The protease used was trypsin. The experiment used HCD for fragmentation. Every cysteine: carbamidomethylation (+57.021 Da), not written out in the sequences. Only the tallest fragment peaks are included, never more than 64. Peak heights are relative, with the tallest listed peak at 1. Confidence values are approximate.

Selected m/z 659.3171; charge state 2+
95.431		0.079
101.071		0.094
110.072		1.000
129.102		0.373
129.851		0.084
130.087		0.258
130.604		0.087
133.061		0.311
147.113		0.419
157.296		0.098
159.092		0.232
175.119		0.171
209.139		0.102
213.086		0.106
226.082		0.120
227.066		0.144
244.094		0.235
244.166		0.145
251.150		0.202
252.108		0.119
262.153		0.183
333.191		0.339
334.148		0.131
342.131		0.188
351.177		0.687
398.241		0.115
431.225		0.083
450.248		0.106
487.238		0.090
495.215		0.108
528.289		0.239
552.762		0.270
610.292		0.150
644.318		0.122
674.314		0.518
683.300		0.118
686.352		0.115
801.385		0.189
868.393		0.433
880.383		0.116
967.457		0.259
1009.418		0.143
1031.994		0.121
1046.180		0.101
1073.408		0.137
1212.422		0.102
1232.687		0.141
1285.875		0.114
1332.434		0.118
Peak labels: immonium H (110.072) | y(1)-H2O+ (129.102) | y(1)-NH3+ (130.087) | y(1)+ (147.113) | immonium W (159.092) | internal-PD (213.086) | internal-NH (252.108) | y(2)+ (333.191) | b(3)-NH3+ (334.148) | internal-PDE (342.131) | b(3)+ (351.177) | b(4)+ (450.248) | y(9)++ (552.762) | b(6)+ (644.318) | y(5)+ (674.314) | y(7)+ (868.393) | y(8)+ (967.457)
Ranked matches:
* VNHVGHPDEWK (prob. 0.90)
Elemental formula: C59H84N18O17; Share of listed intensity explained: 56%; Cleavages seen: 6 of 10; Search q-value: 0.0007; Order not fixed by the main ion series: V1-N2, G5-H6, P7-E9